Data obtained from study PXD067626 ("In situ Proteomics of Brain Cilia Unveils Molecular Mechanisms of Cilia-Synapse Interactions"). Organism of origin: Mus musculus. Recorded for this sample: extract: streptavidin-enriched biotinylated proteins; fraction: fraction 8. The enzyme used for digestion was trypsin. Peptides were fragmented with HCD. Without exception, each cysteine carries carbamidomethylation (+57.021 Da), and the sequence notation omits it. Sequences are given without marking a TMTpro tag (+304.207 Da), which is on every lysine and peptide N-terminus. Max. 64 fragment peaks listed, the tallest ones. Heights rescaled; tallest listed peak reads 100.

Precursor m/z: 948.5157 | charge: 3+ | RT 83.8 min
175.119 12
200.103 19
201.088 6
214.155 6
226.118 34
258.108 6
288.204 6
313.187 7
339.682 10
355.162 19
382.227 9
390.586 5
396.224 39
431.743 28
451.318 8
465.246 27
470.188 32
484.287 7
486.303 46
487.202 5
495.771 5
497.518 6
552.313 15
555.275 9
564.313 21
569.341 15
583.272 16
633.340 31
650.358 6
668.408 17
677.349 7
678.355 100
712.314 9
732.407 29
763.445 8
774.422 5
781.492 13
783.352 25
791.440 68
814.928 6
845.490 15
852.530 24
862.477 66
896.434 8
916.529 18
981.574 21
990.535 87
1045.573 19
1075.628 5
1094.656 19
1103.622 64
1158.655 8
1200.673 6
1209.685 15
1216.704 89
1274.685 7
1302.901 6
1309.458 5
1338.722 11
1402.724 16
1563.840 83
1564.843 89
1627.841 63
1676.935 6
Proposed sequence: CVNIAQLLPQEDLEALVM(ox)PTLR, near certain, 99%
PTMs: oxidation on M18; Monoisotopic mass: 2842.5257 Da; From protein: Serine/threonine-protein phosphatase 2A 65 kDa regulatory subunit A alpha isoform (Ppp2r1a, Q76MZ3); Protein's organism: Mus musculus; Neutral mass: 2842.525 Da; Termini: one end was not made by the enzyme; Order not fixed by the main ion series: P9-Q10, E11-D12, P19-T20
Peak identities: 175.119 is y1, 200.103 is internal AQ, 201.088 is internal EA, 226.118 is internal PQ, 258.108 is internal QE, 288.204 is y2, 313.187 is internal IAQ, 355.162 is internal PQE, 465.246 is b1, 470.188 is internal PQED, 486.303 is y4, 487.202 is internal EDLE, 564.313 is b2, 569.341 is y5-64, 583.272 is internal PQEDL, 633.340 is y5, 650.358 is a3, 668.408 is y6-64, 678.355 is b3, 712.314 is internal PQEDLE, 732.407 is y6, 763.445 is a4, 774.422 is b4-17, 781.492 is y7-64, 791.440 is b4, 845.490 is y7, 852.530 is y8-64, 862.477 is b5, 916.529 is y8, 981.574 is y9-64, 990.535 is b6, 1045.573 is y9, 1075.628 is a7, 1094.656 is y10-64, 1103.622 is b7, 1158.655 is y10, 1209.685 is y11-64, 1216.704 is b8, 1338.722 is y12-64, 1402.724 is y12, 1563.840 is y14-64, 1564.843 is y14-64 isotope, 1627.841 is y14